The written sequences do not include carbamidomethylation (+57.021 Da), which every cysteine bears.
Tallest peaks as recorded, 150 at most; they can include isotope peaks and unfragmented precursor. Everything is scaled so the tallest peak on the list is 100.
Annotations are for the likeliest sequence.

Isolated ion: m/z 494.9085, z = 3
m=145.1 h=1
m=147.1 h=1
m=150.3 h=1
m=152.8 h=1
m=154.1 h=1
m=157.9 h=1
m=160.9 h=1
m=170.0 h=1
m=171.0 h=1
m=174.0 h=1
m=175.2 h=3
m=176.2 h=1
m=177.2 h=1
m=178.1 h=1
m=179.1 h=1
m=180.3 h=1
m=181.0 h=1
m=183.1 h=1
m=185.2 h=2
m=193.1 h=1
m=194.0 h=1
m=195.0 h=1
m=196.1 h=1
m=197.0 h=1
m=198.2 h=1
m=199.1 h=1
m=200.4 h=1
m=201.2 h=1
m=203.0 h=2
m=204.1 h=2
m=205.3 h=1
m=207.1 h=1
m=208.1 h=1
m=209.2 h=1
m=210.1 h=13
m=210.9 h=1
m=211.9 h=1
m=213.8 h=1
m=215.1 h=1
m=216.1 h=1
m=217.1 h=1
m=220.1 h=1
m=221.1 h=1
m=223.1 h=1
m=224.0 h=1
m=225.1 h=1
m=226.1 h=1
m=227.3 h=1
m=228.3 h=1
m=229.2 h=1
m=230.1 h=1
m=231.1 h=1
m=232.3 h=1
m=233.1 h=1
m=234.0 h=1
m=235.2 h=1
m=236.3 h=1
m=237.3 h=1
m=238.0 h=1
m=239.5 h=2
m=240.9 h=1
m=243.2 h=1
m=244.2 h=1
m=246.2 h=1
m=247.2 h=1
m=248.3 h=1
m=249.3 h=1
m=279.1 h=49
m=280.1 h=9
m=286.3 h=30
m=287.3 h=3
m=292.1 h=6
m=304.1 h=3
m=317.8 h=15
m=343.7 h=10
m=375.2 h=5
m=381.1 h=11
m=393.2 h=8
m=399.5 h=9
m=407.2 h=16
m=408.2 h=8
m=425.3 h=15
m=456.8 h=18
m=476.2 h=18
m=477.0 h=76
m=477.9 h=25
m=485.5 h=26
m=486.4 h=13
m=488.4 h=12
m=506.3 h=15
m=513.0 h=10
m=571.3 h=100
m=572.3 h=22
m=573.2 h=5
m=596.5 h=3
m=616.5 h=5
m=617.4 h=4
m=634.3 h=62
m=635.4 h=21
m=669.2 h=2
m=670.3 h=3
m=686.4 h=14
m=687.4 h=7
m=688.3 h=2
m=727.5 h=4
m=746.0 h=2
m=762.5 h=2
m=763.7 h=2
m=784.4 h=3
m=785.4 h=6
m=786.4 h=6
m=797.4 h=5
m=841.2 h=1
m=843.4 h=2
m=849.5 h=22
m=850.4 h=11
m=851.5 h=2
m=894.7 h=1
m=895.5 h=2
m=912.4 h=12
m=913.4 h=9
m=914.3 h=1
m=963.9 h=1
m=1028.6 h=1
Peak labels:
| m/z | ion |
|---|---|
| 571.3 | y5 |
| 286.3 | y5++ |
| 686.4 | y6 +D |
| 343.7 | y6++ |
| 849.5 | y7 +Y |
| 425.3 | y7++ |
| 596.5 | y10++ +TIQ |
| 292.1 | b2 +YQ |
| 393.2 | b3 +T |
| 506.3 | b4 +I |
| 634.3 | b5 +Q |
| 317.8 | b5++ |
| 797.4 | b6 +Y |
| 399.5 | b6++ |
| 912.4 | b7 +D |
| 456.8 | b7++ |
| 375.2 | b3-H2O |
| 572.3 | y5 M+1 |
| 635.4 | b5 M+1 |
| 687.4 | y6 M+1 |
| 850.4 | y7 M+1 |
| 913.4 | b7 M+1 |
Interpretation: YQTIQYDPPETK
ID confidence: 0.99
PTMs: none | Bond coverage: 6 of 11 | Source protein: SWI/SNF chromatin-remodeling complex subunit SNF5 (SNF5, P18480) | Protein positions: 309-320 | Species: Saccharomyces cerevisiae

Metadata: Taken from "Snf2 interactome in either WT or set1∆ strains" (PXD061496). The sample is from Saccharomyces cerevisiae. Conditions of this sample: material: Snf2-GFP affinity purification; extract: GFP nanobody pull-down, in-gel trypsin digest. The digesting enzyme was trypsin. The measurements were made on Orbitrap Fusion. Fragment masses are of low resolution, good to about 0.5 m/z.